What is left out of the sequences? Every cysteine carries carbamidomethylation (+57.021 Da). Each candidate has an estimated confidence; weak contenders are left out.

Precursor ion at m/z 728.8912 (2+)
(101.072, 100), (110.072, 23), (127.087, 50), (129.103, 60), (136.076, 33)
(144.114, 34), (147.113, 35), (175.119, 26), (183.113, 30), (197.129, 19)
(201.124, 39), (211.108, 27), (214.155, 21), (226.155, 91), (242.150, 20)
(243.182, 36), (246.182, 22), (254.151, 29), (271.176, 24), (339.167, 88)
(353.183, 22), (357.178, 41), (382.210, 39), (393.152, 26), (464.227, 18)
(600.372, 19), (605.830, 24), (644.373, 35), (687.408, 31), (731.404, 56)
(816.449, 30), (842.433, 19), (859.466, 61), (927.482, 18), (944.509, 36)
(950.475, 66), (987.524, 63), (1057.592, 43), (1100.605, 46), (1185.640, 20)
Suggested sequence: EVQLQQSGAELVR
Chance of being right: 0.99
Modifications: none
Elemental formula: C61H105N19O22
Share of listed intensity explained: 41%
Cleavages seen: 6 of 12
Order not fixed by the main ion series: E1-Q3, G8-V12
Peak labels: 101.072 = immonium Q; 175.119 = y1; 201.124 = a2; 211.108 = b2-H2O; 339.167 = b3-H2O; 357.178 = b3; 605.830 = y11-H2O^2+; 644.373 = y6; 731.404 = y7; 842.433 = y8-NH3; 859.466 = y8; 987.524 = y9; 1100.605 = y10

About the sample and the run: Digest: trypsin. Data were collected with HCD fragmentation on Q Exactive HF.